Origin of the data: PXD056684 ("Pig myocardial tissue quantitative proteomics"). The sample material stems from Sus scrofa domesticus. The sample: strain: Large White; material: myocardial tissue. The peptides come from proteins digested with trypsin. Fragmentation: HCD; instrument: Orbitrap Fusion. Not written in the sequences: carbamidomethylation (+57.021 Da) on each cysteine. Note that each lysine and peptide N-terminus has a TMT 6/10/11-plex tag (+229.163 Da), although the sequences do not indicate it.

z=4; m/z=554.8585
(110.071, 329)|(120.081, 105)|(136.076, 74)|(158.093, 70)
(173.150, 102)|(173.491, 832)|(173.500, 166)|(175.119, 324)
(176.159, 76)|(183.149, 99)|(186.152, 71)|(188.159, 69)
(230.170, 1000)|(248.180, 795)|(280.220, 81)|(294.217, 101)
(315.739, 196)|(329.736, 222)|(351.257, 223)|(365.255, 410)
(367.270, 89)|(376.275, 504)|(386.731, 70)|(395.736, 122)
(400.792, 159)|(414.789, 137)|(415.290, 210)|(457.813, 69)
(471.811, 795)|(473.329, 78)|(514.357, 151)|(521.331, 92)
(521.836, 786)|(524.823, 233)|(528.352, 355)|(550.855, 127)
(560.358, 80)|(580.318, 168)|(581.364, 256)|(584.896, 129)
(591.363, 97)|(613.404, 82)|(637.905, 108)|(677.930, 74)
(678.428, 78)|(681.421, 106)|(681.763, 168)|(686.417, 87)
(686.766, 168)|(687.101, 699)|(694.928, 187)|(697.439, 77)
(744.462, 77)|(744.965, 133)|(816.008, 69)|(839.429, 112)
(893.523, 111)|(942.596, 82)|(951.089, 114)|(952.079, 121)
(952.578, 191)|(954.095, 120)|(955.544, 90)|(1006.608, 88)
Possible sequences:
1. KAAVNLLGEEKK | 0.99
Chemical formula: C89[13C]16H182N20[15N]4O26
Error: -1.2 ppm
Matched intensity: 38%
Bond coverage: 11 of 11
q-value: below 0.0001
Observed mass: 2215.405 Da
Order not shown by the fragments: none
Fragment matches: 230.170 tag ion | 294.217 b1 2+ | 329.736 b2 2+ | 365.255 b3 2+ | 367.270 y2 2+ | 376.275 y1 | 414.789 b4 2+ | 471.811 b5 2+ | 524.823 y5 2+ | 528.352 b6 2+ | 581.364 y6 2+ | 584.896 b7 2+ | 613.404 b8 2+ | 637.905 y7 2+ | 677.930 b9 2+ | 678.428 b9 2+ 13C | 686.417 y8-NH3 2+ | 694.928 y8 2+ | 744.462 y9 2+ | 744.965 y9 2+ 13C